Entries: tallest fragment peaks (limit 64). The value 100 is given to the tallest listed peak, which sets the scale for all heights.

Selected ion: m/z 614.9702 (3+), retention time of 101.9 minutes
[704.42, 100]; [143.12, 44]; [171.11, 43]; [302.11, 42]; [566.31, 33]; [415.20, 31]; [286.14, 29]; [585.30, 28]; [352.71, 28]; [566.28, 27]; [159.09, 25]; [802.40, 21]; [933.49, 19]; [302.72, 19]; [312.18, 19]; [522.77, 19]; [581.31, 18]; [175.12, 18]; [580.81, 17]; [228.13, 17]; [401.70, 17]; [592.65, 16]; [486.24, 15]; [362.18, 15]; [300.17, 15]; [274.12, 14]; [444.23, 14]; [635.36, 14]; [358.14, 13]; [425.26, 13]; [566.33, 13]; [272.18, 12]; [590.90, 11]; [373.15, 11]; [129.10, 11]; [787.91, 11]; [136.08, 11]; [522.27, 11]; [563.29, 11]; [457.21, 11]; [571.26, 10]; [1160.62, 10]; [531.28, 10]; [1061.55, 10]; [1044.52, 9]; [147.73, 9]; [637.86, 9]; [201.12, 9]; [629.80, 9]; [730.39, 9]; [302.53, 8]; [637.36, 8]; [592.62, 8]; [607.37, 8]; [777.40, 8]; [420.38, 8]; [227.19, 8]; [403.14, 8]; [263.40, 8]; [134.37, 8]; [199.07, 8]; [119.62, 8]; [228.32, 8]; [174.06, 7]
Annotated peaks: 175.12 is y1, 312.18 is y2, 425.26 is y3, 802.40 is y6, 401.70 is y6++, 629.80 is y10++, 171.11 is b2, 286.14 is b3, 585.30 is b5, 607.37 is y5-H3PO4, 704.42 is y6-H3PO4, 352.71 is y6-H3PO4++, 933.49 is y8-H3PO4, 1061.55 is y9-H3PO4, 531.28 is y9-H3PO4++, 571.26 is y9-H2O++, 1160.62 is y10-H3PO4, 580.81 is y10-H3PO4++, 637.36 is y11-H3PO4++, 730.39 is y12-H3PO4++, 787.91 is y13-H3PO4++, 143.12 is a2, 228.13 is int(VQ), 272.18 is int(WL-CO), 274.12 is int(DW-CO), 300.17 is int(WL), 302.11 is int(DW), 358.14 is int(QND), 373.15 is int(ADW), 415.20 is int(DWL), 457.21 is int(VQND), 486.24 is int(ADWL), 159.09 is W immonium, 581.31 is y10-H3PO4++ 13C, 637.86 is y11-H3PO4++ 13C
Candidate: VADWLVQNDPS[Phospho]LLHR
Confidence: 0.99
Molecular formula: C79H124N23O26P
Theoretical neutral mass: 1841.8825 Da
Protein's organism: Homo sapiens

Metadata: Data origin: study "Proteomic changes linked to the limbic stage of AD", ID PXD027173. The sample comes from Homo sapiens. The sample: material: brain tissue, perirhinal cortex; clinical group: Alzheimer's disease (Braak stage III-IV); extract: Fe(III)-IMAC phosphopeptide enrichment. The proteins underwent trypsin digestion. Recorded with HCD fragmentation (instrument: Q Exactive HF).